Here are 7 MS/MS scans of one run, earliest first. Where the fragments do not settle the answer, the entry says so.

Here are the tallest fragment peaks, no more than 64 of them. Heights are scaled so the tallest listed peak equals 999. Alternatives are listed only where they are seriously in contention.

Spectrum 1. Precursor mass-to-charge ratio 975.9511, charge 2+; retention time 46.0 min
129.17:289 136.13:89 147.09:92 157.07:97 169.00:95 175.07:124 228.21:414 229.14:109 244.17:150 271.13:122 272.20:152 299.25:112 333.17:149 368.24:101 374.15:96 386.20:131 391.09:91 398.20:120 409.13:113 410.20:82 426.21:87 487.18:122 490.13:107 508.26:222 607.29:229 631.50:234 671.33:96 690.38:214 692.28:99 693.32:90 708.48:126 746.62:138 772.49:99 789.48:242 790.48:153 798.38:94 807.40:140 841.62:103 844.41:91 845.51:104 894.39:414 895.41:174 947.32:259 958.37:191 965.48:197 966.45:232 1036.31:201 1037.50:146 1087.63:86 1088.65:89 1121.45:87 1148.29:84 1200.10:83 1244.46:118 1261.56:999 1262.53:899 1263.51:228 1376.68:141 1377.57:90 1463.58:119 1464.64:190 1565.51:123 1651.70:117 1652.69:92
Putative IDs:
1. GVAASTSDPQAASDMLDSAR selected as M+1 (confidence 99%)
Molecular formula: C77H128N24O33S
Order taken from the database: G1-V2, P9-A11, M15-D17, S18-A19
What each peak is: 175.07 -> y1, 333.17 -> y3, 692.28 -> y6, 807.40 -> y7, 894.39 -> y8, 965.48 -> y9, 1261.56 -> y12, 631.50 -> y12++, 1376.68 -> y13, 1463.58 -> y14, 1651.70 -> y16, 157.07 -> b2, 228.21 -> b3, 299.25 -> b4, 386.20 -> b5, 487.18 -> b6, 368.24 -> b5-H2O, 671.33 -> b8-H2O, 129.17 -> a2, 271.13 -> a4, 966.45 -> p-H2O++, 895.41 -> y8 iso1, 1262.53 -> y12 iso1, 1377.57 -> y13 iso1, 1652.69 -> y16 iso1

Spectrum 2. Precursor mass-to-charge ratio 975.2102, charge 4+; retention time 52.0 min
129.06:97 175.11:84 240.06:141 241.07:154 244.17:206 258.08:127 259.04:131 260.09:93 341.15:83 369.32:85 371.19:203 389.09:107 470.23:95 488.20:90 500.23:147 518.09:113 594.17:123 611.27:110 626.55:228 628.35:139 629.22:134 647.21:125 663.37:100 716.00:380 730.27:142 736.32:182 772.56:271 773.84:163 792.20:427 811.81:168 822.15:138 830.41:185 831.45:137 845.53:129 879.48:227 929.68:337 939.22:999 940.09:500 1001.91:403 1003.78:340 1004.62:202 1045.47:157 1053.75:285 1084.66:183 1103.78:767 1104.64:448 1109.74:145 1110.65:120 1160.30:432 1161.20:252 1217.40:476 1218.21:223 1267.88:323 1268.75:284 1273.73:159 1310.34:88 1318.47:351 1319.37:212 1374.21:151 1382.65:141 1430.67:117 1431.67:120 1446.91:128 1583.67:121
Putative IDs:
1. DGSEEETEQEQTTNLTVEPHVIPNRGPYPYNQPK selected as M+1 (confidence 40%)
2. DGSEEETEQEQTTNLTVEPHVIPNRGPYPYNQ[+0.9840]PK (confidence 10%)
3. DGSEEETEQEQTTNLTVEPHVIPNRGPYPYN[+0.9840]QPK (confidence 10%)
4. DGSEEETEQEQTTN[+0.9840]LTVEPHVIPNRGPYPYNQPK (confidence 10%)
What each peak is for the leading candidate: 244.17 -> y2, 1430.67 -> y12, 716.00 -> y12++, 772.56 -> y13++, 822.15 -> y14++, 939.22 -> y16++, 1003.78 -> y17++, 1103.78 -> y19++, 736.32 -> y19+++, 1160.30 -> y20++, 773.84 -> y20+++, 1217.40 -> y21++, 811.81 -> y21+++, 1267.88 -> y22++, 845.53 -> y22+++, 1318.47 -> y23++, 879.48 -> y23+++, 1382.65 -> y24++, 1446.91 -> y25++, 389.09 -> b4, 518.09 -> b5, 647.21 -> b6, 129.06 -> y1-H2O, 371.19 -> b4-H2O, 500.23 -> b5-H2O, 1001.91 -> b18-H2O++, 1273.73 -> b23-H2O++, 730.27 -> b7-H2O or y19-H2O+++, 1431.67 -> y12 iso1

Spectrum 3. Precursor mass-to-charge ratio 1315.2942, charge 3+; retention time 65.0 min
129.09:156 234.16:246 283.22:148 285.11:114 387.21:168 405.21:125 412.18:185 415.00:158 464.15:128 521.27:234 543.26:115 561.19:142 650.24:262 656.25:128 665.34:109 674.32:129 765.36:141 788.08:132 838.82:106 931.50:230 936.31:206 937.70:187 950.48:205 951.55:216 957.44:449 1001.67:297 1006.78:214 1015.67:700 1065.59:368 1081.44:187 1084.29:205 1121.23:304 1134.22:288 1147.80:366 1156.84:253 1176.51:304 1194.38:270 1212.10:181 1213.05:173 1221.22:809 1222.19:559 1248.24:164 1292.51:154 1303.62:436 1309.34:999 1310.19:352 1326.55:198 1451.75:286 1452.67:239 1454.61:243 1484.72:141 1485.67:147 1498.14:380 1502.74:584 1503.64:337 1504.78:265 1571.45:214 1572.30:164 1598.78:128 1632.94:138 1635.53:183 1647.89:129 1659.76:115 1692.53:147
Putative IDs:
1. EFGVQIKFPDREETPQGAPNAEPLVQENGDEGTESK selected as M+1 (confidence 85%)
Molecular formula: C169H260N46O63
Order taken from the database: E1-Q5, P9-T14, P15-Q16, G17-A18, P19-N20, P23-L24, V25-Q26, N28-G29, S35-K36
What each peak is: 234.16 -> y2, 464.15 -> y4, 521.27 -> y5, 650.24 -> y6, 765.36 -> y7, 936.31 -> y9, 1065.59 -> y10, 1292.51 -> y12, 1502.74 -> y14, 957.44 -> y18++, 1134.22 -> y22++, 1498.14 -> y28++, 1571.45 -> y29++, 1635.53 -> y30++, 561.19 -> b5, 674.32 -> b6, 951.55 -> b16++, 1015.67 -> b18++, 1121.23 -> b20++, 1156.84 -> b21++, 1221.22 -> b22++, 1326.55 -> b24++, 1194.38 -> b33+++, 129.09 -> y1-H2O, 1176.51 -> y11-NH3, 1484.72 -> y14-H2O, 1485.67 -> y14-NH3, 543.26 -> b5-H2O, 931.50 -> b8-H2O, 1659.76 -> b14-NH3, 1147.80 -> b21-H2O++, 1212.10 -> b22-H2O++, 405.21 -> a4, 1309.34 -> p-H2O+++, 1503.64 -> y14 iso1

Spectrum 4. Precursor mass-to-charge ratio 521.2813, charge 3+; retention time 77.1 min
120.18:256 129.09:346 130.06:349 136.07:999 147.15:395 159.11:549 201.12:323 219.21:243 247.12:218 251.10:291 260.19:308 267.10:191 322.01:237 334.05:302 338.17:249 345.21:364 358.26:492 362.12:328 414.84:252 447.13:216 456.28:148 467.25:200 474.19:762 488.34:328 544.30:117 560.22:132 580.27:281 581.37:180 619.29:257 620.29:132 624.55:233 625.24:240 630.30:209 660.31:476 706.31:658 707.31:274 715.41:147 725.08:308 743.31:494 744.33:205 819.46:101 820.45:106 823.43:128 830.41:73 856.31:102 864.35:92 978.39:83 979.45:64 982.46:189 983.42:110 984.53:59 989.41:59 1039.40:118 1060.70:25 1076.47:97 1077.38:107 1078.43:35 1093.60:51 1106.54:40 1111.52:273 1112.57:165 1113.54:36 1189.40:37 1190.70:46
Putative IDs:
1. LSLHEYLSMDLLK (confidence 99%)
Molecular formula: C71H116N16O21S
Specificity: one end was not made by the enzyme
Order taken from the database: none
What each peak is: 147.15 -> y1, 260.19 -> y2, 488.34 -> y4, 619.29 -> y5, 706.31 -> y6, 819.46 -> y7, 982.46 -> y8, 1111.52 -> y9, 625.24 -> y10++, 725.08 -> y12++, 201.12 -> b2, 580.27 -> b5, 743.31 -> b6, 856.31 -> b7, 1189.40 -> b10, 129.09 -> y1-H2O, 130.06 -> y1-NH3, 1093.60 -> y9-H2O, 136.07 -> imm Y, 620.29 -> y5 iso1, 707.31 -> y6 iso1, 744.33 -> b6 iso1, 983.42 -> y8 iso1, 1112.57 -> y9 iso1

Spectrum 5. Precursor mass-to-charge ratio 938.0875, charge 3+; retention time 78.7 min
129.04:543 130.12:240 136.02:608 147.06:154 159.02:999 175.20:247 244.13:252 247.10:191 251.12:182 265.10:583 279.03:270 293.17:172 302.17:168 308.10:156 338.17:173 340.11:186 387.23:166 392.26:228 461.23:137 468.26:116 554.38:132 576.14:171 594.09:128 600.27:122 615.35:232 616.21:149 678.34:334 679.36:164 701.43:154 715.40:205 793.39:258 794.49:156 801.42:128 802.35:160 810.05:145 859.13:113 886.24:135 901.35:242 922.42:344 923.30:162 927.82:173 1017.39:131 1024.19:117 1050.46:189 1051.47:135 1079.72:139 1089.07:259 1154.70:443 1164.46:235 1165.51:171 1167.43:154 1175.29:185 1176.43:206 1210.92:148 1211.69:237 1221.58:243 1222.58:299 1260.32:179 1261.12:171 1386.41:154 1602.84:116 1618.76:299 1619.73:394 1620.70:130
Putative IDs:
1. EYWDYEAHVPNWGNQEDYQLVR selected as M+1 (confidence 98%)
Molecular formula: C128H171N33O40
Order taken from the database: E1-Y2, Y5-E6, H8-V9, P10-W12, Y18-Q19, L20-V21
What each peak is: 175.20 -> y1, 387.23 -> y3, 678.34 -> y5, 793.39 -> y6, 922.42 -> y7, 1050.46 -> y8, 1164.46 -> y9, 1221.58 -> y10, 1618.76 -> y13, 810.05 -> y13++, 927.82 -> y15++, 1167.43 -> y19++, 1260.32 -> y20++, 293.17 -> b2, 147.06 -> b2++, 594.09 -> b4, 886.24 -> b6, 461.23 -> b3-H2O, 576.14 -> b4-H2O, 265.10 -> a2, 136.02 -> imm Y, 159.02 -> imm W, 679.36 -> y5 iso1, 794.49 -> y6 iso1, 923.30 -> y7 iso1, 1051.47 -> y8 iso1

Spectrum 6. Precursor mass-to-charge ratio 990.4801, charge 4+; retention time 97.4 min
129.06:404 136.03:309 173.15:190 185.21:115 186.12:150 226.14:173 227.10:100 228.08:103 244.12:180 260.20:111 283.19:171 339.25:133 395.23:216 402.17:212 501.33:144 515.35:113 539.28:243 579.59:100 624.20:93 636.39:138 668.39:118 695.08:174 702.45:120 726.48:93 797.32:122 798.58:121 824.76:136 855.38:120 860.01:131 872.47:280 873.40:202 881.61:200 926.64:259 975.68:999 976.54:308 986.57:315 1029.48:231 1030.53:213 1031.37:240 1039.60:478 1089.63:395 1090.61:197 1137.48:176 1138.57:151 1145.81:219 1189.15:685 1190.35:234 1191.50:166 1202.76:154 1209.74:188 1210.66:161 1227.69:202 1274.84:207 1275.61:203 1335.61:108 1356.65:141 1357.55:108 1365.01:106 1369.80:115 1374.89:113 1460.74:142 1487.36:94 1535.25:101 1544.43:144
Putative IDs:
1. NAMQSIQVPQLSLEEIVQGMNSGDNEN[+0.9840]ELRSTQAAR (confidence 55%)
2. NAMQSIQVPQLSLEEIVQGMNSGDNENELRSTQ[+0.9840]AAR (confidence 10%)
3. NAMQSIQVPQLSLEEIVQGMNSGDN[+0.9840]ENELRSTQAAR (confidence 5%)
Positional isomers that this scan does not fully resolve.
What each peak is for the leading candidate: 395.23 -> y7++, 975.68 -> y18++, 1039.60 -> y19++, 1089.63 -> y20++, 1544.43 -> y28++, 186.12 -> b2, 872.47 -> b8, 228.08 -> y2-H2O, 855.38 -> b8-NH3, 873.40 -> b8 iso1

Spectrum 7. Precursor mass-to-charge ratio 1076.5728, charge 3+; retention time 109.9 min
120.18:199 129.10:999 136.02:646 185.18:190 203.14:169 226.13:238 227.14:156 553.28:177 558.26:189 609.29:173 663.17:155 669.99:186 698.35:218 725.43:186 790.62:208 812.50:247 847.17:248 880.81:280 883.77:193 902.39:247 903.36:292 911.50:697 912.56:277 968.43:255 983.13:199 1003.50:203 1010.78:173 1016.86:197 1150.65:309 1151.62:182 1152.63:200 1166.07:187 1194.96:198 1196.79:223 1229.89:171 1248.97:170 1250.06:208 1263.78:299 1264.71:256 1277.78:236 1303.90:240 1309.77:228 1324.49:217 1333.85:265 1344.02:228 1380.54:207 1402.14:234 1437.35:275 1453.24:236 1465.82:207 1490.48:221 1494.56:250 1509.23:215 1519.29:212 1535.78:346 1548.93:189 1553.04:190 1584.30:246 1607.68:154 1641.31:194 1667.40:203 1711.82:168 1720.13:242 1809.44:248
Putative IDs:
1. RLNEGELVGPESLANIGDVLFTGTADGQILK selected as M+1 (confidence 98%)
Molecular formula: C141H232N38O48
Order taken from the database: N3-L7, P10-A14, G17-V19, G23-A25, G27-K31
What each peak is: 558.26 -> y5, 902.39 -> y9, 1003.50 -> y10, 1150.65 -> y11, 1263.78 -> y12, 1535.78 -> y30++, 136.02 -> b2++, 812.50 -> b7, 911.50 -> b8, 968.43 -> b9, 1465.82 -> b14, 790.62 -> b15++, 847.17 -> b16++, 1277.78 -> b25++, 553.28 -> b5-NH3, 129.10 -> a1 or y1-H2O, 120.18 -> imm F, 912.56 -> b8 iso1, 1151.62 -> y11 iso1

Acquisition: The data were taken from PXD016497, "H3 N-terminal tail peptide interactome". Source organism: Xenopus laevis. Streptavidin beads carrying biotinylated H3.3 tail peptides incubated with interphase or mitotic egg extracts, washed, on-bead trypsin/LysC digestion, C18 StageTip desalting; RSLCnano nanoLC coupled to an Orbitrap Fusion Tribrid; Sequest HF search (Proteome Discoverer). The sample: material: egg extract; extract: biotinylated H3.3 N-terminal tail peptide pull-down, streptavidin beads. Enzyme: trypsin. Precursor fragmentation: HCD. Low-resolution MS/MS; allow 0.5 m/z on fragment masses.